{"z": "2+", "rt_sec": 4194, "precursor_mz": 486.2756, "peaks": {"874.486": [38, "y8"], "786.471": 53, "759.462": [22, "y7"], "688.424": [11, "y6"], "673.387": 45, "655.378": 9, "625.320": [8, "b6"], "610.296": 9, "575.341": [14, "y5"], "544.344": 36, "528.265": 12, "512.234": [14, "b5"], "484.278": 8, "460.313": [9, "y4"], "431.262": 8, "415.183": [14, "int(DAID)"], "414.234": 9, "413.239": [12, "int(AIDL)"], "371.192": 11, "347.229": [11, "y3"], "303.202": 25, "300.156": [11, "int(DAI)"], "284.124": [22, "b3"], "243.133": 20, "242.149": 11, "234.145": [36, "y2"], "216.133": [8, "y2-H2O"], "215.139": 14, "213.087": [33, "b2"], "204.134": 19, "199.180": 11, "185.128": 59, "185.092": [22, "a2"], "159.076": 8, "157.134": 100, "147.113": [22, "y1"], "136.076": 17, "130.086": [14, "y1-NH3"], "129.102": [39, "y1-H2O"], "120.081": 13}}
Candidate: PDAIDLISK (99%)
Calculated mass: 970.5335 Da
Precursor error: +3.2 ppm
Bond coverage: 8 of 8
From protein: Pkinase-domain-containing protein (A0A0F7SEJ6)
Residues: 307-315
Taxon: Phaffia rhodozyma
Neutral mass: 970.537 Da
Order not shown by the fragments: none

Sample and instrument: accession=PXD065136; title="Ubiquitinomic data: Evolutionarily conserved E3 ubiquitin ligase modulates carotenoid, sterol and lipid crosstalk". Sample: Phaffia rhodozyma. Sample conditions: strain: CBS 6938; genotype: wild type; material: cells; time: 12 h culture; extract: K-ε-GG ubiquitin remnant peptide enrichment. Protein cleavage by trypsin. Instrument and fragmentation method: Q Exactive HF-X, HCD.